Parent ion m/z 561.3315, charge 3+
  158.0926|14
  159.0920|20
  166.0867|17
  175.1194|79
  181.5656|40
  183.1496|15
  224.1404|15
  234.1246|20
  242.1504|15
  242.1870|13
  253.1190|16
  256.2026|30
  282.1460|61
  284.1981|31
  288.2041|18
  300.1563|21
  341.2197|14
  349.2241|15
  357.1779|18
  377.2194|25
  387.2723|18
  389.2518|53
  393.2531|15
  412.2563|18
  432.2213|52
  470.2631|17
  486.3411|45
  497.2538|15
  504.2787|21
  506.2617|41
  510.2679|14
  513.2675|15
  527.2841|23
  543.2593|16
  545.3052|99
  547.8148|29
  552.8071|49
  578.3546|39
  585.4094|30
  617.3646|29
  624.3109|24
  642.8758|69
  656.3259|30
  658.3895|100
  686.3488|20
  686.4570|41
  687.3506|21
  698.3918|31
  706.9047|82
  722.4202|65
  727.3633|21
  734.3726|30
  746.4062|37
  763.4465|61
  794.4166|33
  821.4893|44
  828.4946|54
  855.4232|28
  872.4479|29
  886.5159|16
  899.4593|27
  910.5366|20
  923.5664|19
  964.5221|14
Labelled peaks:
175.12,y1 +R
886.52,y7
578.35,y9(2+) +IR
642.88,y10(2+) +E
706.90,y11(2+) +Q
763.45,y12(2+) +L
527.28,b5
158.09,y1-17
698.39,y11-17(2+)
242.19,a3
341.22,internal VLQ
470.26,internal VLQE
Matches:
#1 GVLQEIRPAK(ac)PLYR (confidence 90%)
Chemical formula: C77H128N22O20
Calculated mass: 1680.9675 Da
Matched intensity: 22%
Cleavages seen: 6 of 13
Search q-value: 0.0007
Taxon: Saccharomyces cerevisiae
Order not shown by the fragments: G1-V2, I6-R7, P8-Y13

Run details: Species: Saccharomyces cerevisiae. Conditions of this sample: material: cells; medium: medium lacking leucine and uracil. Cleavage enzyme: trypsin. Peptides were fragmented with HCD and the spectra were recorded on Orbitrap Eclipse.